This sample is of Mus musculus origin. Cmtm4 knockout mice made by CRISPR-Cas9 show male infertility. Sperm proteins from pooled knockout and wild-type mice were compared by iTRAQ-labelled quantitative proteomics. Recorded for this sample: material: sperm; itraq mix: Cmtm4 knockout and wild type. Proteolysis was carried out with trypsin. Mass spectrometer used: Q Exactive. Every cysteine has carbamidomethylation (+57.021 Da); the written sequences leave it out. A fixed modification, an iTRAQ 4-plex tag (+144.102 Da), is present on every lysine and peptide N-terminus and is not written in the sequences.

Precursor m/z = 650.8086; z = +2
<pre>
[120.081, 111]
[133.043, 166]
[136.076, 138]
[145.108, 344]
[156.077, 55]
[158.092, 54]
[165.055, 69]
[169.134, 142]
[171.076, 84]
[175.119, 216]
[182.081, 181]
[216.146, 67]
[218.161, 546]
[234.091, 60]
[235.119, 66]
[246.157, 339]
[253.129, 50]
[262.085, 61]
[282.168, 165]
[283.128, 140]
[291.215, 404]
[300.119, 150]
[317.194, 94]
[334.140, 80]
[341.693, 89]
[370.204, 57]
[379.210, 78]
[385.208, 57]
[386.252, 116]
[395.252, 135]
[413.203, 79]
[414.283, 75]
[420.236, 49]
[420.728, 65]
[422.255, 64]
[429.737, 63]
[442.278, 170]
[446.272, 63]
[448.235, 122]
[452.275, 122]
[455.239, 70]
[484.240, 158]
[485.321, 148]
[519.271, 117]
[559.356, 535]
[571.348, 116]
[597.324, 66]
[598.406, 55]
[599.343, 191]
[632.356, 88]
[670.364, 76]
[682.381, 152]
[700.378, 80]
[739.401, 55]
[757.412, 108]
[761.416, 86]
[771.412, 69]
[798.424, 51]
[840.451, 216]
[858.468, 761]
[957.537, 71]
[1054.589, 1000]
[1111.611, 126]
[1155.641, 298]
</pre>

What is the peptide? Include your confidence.
HIGFTGTCTY
Assignment confidence: very strong, 99%

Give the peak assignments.
| m/z | ion |
|---|---|
| 858.47 | b7 |
| 145.11 | intact tag |
| 840.45 | b7-H2O |
| 599.34 | b4 |
| 182.08 | y1 |
| 133.04 | C(cam) immonium |
| 282.17 | b1 |
| 682.38 | b5-H2O |
| 283.13 | y2 |
| 136.08 | Y immonium |
| 395.25 | b2 |
| 452.28 | b3 |
| 571.35 | a4 |
| 120.08 | F immonium |
| 757.41 | b6 |
| 341.69 | b5-H2O++ |
| 379.21 | b6++ |
| 420.73 | b7-H2O++ |
| 429.74 | b7++ |
| 370.20 | b6-H2O++ |
| 739.40 | b6-H2O |

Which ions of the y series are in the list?
y1 and y2.

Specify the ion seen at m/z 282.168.
For m/z 282.168, the assignment is b1: the first residue (H), charge 1+.

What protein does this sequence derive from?
Zonadhesin (Zan, O88799), residues 1297 to 1306 (not unique: other genes encoding it, 1).

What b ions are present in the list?
b1, b2, b3, b4, b6 and b7.